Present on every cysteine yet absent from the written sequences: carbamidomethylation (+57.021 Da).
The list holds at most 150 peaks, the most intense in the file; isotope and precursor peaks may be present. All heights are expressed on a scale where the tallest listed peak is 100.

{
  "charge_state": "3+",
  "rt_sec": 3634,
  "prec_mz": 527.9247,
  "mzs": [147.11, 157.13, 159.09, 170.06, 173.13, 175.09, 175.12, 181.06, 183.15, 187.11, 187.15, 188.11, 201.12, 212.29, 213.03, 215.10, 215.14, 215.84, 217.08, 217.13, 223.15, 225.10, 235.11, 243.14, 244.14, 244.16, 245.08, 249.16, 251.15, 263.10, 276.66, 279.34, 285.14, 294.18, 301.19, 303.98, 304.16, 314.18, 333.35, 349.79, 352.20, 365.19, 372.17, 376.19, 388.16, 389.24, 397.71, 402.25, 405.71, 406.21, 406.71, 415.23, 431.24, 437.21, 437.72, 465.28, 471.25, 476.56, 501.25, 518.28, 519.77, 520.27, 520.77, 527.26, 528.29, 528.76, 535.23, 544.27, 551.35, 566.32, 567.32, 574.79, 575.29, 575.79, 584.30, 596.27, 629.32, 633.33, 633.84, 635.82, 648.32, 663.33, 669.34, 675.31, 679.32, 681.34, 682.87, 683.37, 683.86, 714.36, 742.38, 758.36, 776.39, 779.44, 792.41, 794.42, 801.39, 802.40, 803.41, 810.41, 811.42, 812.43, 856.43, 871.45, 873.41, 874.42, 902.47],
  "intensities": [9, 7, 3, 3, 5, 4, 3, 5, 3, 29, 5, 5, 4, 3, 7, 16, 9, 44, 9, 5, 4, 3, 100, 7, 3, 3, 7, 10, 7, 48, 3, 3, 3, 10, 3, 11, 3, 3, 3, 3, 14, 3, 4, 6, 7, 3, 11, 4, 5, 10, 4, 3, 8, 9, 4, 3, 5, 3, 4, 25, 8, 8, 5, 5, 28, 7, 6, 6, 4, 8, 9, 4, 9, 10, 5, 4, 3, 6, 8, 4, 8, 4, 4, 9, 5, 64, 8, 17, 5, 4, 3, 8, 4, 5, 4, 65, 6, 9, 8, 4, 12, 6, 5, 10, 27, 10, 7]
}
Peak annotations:
* 147.11 = y1
* 244.16 = y2
* 301.19 = y3
* 415.23 = y4
* 544.27 = y5
* 675.31 = y6
* 873.41 = y8
* 437.21 = y8++
* 669.34 = y12++
* 245.08 = b2
* 596.27 = b5
* 217.08 = a2
* 874.42 = y8 iso1
Best hit: DETIHIPTMENGPK
Chance of being right: 90%
Not ruled out: n/a
PTMs: none
Precursor error: +1.1 ppm
Organism: Bos taurus
Observed mass: 1580.752 Da

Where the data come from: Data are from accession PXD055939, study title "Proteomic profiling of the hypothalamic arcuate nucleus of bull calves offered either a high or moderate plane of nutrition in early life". Sample from Bos taurus. Digest: trypsin. Fragmentation: HCD; instrument: Q Exactive HF.